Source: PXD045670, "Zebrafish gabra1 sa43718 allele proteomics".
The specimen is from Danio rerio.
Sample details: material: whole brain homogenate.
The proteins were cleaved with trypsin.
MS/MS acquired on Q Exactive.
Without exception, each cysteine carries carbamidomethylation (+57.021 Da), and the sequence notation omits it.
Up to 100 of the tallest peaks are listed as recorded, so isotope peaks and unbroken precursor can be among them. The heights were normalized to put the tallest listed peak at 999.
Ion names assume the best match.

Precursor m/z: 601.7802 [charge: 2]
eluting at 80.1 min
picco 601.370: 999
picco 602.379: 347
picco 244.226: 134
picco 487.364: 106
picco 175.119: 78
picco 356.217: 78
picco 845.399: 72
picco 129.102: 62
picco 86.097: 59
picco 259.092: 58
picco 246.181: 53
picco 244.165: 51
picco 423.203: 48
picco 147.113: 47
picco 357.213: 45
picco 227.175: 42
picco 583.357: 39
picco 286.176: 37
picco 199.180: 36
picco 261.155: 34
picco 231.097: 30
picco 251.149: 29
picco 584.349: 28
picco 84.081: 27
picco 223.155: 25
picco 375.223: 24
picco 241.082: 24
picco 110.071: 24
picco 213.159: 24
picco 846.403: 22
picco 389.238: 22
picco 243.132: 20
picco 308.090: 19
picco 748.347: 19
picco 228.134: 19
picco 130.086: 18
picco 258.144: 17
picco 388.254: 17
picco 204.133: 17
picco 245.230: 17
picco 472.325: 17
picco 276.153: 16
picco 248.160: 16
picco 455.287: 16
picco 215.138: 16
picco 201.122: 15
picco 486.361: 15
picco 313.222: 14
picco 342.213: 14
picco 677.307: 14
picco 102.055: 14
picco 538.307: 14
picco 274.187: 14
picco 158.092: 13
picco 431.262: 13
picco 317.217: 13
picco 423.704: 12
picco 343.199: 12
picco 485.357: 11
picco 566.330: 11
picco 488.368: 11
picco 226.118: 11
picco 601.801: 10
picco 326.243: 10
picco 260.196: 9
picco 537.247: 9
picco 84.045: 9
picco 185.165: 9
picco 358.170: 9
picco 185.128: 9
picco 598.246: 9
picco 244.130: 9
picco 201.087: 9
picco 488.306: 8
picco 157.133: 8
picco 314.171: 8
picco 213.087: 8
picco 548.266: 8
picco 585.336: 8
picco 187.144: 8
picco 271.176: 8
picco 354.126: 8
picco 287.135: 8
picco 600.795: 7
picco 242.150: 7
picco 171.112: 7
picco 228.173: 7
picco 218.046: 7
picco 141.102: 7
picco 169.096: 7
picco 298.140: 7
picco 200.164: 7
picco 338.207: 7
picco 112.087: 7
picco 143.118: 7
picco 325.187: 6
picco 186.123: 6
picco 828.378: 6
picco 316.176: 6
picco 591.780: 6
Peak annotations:
y1 +K: 147.113
y2 +T: 248.160
y5 +NGE: 548.266
y6 +E: 677.307
y7 +A: 748.347
y8 +P: 845.399
y8^2+: 423.203
b2 +EE: 259.092
y1-18: 129.102
y1-17: 130.086
y8-17: 828.378
b2-18: 241.082
a1: 102.055
a2: 231.097
E-18 immonium: 84.045
K-17 immonium: 84.081
y8^2+ 13C: 423.704
y8 13C: 846.403
Peptide: EEVPAENGETK - 0.99
Monoisotopic mass: 1201.5463 Da | Bond coverage: 7 of 10 | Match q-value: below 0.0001 | From protein: Non-histone chromosomal protein HMG-like (hmgn1b, A0A0R4IBX9) | Species: Danio rerio | Residues the ladder does not order: N7-E9